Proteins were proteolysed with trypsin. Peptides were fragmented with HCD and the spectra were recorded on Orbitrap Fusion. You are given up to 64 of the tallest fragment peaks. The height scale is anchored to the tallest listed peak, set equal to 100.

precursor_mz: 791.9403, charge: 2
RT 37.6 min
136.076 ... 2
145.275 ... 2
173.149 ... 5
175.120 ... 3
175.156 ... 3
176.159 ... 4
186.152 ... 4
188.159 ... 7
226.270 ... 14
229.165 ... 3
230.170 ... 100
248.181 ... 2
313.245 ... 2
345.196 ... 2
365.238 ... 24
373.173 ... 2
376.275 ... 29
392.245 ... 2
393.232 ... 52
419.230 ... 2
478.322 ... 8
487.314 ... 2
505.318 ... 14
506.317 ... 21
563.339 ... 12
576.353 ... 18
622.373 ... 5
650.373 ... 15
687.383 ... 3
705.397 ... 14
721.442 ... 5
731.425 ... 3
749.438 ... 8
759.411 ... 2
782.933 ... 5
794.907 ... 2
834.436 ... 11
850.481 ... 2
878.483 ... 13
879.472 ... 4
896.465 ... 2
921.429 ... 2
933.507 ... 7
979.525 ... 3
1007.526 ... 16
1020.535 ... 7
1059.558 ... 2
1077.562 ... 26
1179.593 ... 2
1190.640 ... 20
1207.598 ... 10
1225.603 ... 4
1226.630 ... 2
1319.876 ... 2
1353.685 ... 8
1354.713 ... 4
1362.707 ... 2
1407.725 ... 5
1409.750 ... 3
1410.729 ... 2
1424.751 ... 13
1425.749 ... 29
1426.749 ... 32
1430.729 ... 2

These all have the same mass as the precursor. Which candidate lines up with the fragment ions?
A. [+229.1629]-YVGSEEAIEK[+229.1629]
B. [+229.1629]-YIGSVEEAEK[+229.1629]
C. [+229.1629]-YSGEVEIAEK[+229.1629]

[+229.1629]-YIGSVEEAEK[+229.1629], option B.

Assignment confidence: very strong, 99%
Marked peaks: y1 376.28, y2 505.32, y3 576.35, y4 705.40, y5 834.44, y6 933.51, y7 1020.54, y8 1077.56, y9 1190.64, b1 393.23, b2 506.32, b3 563.34, b4 650.37, b5 749.44, b6 878.48, b7 1007.53, b9 1207.60, y4-H2O 687.38, y8-H2O 1059.56, b5-H2O 731.43, a1 365.24, a2 478.32, a4 622.37, a5 721.44, a6 850.48, a7 979.53, parent-H2O²⁺ 782.93, internal GSVE 373.17, imm(Y) 136.08, whole tag 230.17